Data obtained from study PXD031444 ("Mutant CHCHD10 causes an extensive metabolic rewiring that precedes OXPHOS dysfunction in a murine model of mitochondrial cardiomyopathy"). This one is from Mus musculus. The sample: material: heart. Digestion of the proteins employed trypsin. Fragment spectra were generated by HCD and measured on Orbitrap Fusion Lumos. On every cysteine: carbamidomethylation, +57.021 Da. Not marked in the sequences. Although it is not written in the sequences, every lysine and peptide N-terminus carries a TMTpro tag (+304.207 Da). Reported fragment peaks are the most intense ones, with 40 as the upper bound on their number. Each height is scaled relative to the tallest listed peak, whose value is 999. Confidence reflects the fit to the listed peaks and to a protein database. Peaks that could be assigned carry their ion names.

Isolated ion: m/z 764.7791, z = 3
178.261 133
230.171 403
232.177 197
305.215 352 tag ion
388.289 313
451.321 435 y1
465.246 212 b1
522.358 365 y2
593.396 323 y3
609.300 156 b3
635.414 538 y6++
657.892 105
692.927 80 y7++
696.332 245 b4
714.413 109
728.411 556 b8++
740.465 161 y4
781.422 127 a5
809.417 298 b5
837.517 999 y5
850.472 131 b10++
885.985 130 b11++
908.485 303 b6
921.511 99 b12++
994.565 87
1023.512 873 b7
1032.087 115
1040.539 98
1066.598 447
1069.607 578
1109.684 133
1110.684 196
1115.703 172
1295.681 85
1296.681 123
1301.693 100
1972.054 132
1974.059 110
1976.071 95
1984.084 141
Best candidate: CGSSLVDKPFAAK
Match confidence: 99%
Theoretical neutral mass: 2291.3129 Da | Precursor mass error: +1.1 ppm | Backbone bonds with an ion: 11 of 12 | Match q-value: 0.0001 | From protein: Four and a half LIM domains protein 2 (Fhl2, O70433) | Protein positions: 71-83 | Neutral mass: 2291.315 Da | Residues the ladder does not order: G2-S3